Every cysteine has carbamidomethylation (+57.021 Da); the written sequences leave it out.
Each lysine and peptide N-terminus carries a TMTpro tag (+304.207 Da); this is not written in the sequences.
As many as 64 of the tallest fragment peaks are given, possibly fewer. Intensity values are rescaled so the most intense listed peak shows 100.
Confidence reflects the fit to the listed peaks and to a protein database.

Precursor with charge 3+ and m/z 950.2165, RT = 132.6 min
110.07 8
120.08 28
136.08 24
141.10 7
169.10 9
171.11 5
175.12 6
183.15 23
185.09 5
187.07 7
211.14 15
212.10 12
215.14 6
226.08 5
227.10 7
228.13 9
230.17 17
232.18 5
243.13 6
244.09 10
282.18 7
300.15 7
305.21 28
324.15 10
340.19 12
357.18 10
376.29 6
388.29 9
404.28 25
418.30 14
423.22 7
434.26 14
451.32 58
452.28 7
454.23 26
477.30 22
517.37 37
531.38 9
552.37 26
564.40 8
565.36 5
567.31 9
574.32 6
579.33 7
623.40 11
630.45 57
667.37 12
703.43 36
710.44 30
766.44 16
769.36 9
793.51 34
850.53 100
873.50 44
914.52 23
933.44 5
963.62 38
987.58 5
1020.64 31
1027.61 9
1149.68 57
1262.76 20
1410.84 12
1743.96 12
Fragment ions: [(451.32, "y1"), (552.37, "y2"), (623.40, "y3"), (710.44, "y4"), (873.50, "y5"), (404.28, "b1"), (517.37, "b2"), (630.45, "b3"), (793.51, "b4"), (850.53, "b5"), (963.62, "b6"), (1020.64, "b7"), (1149.68, "b8"), (1262.76, "b9"), (376.29, "a1"), (171.11, "internal-GL"), (183.15, "internal-PI-28"), (187.07, "internal-GE"), (211.14, "internal-PI"), (215.14, "internal-EI-28"), (226.08, "internal-EN-18"), (228.13, "internal-NI"), (243.13, "internal-EI"), (244.09, "internal-EN"), (300.15, "internal-LGE"), (340.19, "internal-PIE"), (357.18, "internal-IEN"), (454.23, "internal-PIEN"), (567.31, "internal-PIENI"), (120.08, "immonium F"), (136.08, "immonium Y"), (305.21, "tag ion")]
Proposed peptide: VLLYGLGEIFPIENIYSATK
ID confidence: very high, 99%
PTMs: only the fixed ones
Formula: C123[13C]14H216N24[15N]4O36
Calculated mass: 2847.6283 Da
Mass error: -0.2 ppm
Explained intensity: 70%
Backbone bonds with an ion: 14 of 19
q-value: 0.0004
Protein: Protein phosphatase EYA3 (Eya3, P97480)
Residues: 430-449

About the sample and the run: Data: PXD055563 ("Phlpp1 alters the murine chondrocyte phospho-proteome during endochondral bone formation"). Source organism: Mus musculus. Sample conditions: material: chondrocytes; extract: total protein (unenriched); fraction: 01. Proteins were digested with trypsin. Which instrument? Orbitrap Fusion Lumos.